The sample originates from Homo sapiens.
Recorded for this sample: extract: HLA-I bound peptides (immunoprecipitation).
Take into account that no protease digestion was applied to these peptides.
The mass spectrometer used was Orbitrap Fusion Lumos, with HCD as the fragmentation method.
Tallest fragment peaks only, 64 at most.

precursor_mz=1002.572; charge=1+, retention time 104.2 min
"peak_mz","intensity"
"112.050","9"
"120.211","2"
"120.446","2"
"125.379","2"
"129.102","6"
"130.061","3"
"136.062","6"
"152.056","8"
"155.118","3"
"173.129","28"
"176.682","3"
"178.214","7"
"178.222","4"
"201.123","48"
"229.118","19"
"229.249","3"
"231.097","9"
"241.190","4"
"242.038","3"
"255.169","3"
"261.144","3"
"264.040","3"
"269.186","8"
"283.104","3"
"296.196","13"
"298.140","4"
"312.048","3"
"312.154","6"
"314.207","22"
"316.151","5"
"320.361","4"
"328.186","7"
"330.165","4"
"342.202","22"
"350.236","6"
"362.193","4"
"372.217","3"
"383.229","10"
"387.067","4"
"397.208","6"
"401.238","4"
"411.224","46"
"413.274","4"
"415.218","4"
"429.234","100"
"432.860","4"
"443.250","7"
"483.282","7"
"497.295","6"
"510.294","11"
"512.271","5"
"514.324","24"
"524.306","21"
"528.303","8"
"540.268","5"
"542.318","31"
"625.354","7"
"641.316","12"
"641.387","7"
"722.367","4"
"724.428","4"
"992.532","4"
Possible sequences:
* SLIDIVTEI (0.99)
Elemental formula: C45H79N9O16; Backbone bonds with an ion: 6 of 8; Protein match: Inositol hexakisphosphate kinase 2 (IP6K2, Q9UHH9); Location: 412-420; Organism: Homo sapiens; Precursor neutral mass: 1001.565 Da
Peak identities:
m/z 429.23: b4
m/z 201.12: b2
m/z 411.22: b4-H2O
m/z 542.32: b5
m/z 173.13: a2
m/z 514.32: a5
m/z 342.20: internal LID
m/z 314.21: b3
m/z 524.31: b5-H2O
m/z 229.12: internal ID
m/z 231.10: internal TE
m/z 443.25: y4-H2O
m/z 641.39: b6
m/z 328.19: internal DIV
m/z 312.15: internal VTE-H2O
m/z 362.19: y3
m/z 330.17: internal VTE
m/z 401.24: a4
m/z 724.43: b7-H2O
m/z 261.14: y2